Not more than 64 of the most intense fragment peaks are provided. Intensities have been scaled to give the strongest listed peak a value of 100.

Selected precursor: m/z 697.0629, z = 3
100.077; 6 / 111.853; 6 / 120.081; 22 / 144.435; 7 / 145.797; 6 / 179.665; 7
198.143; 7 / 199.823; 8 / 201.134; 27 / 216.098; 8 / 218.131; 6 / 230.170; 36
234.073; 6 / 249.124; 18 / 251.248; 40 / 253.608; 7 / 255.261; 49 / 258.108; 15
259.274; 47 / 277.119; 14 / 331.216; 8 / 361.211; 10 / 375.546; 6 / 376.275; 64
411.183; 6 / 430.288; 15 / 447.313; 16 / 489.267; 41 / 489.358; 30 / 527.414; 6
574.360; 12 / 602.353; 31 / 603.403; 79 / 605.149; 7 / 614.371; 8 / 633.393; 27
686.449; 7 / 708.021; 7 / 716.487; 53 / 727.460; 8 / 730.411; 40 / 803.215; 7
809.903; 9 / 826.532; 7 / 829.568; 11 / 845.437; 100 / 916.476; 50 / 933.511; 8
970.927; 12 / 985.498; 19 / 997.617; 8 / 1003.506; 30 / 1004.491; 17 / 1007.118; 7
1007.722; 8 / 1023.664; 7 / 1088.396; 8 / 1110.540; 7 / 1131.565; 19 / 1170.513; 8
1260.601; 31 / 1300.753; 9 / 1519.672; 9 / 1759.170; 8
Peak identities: 376.28: y1 +K[+229.1629], 489.36: y2 +L, 603.40: y3 +N, 716.49: y4 +I, 829.57: y5 +I, 361.21: b1 +[+229.1629]-M, 489.27: b2 +Q, 602.35: b3 +L, 730.41: b4 +Q, 845.44: b5 +D, 916.48: b6 +A, 1003.51: b7 +S, 1131.57: b8 +Q, 1260.60: b9 +E, 985.50: b7-H2O, 574.36: a3, 216.10: int. SQ, 258.11: int. QE, 230.17: intact tag
Best candidate: [+229.1629]-MQLQDASQEIINLK[+229.1629] (confident, 99%)
Chemical formula: C85[13C]8H159N21[15N]2O28S
Theoretical neutral mass: 2088.1655 Da
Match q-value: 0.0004
Observed mass: 2088.167 Da
Residues the ladder does not order: none

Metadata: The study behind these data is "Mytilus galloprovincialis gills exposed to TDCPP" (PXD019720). Sampled organism(s): Mytilus galloprovincialis. Sample details: run type: fraction series; material: gills; mixed conditions: control, solvent control (acetone) and TDCPP 10 µg/L at 7 and 28 days; extract: high pH reversed-phase peptide fraction; fraction: fraction 5. Protein digestion was performed with trypsin. The instrument in this experiment was LTQ Orbitrap Elite.